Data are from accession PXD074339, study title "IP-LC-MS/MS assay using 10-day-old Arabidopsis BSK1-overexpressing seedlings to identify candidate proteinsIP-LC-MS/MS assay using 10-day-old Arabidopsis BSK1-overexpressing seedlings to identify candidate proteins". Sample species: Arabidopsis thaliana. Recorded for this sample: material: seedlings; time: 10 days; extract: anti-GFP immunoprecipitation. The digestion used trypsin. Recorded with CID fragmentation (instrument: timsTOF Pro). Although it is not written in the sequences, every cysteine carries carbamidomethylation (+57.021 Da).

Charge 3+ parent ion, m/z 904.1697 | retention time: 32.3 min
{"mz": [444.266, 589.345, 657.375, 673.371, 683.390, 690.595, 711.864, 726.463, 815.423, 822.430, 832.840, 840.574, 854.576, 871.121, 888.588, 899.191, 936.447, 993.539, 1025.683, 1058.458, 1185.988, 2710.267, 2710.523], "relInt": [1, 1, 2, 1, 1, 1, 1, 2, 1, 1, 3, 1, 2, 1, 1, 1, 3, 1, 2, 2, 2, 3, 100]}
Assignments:
- 673.371: b12++
- 683.390: y12++
- 726.463: y6+
Assignment: VDAPVEKPAKFYPAEDVKKPLVNR
How sure: tentative
Observed mass: 2709.487 Da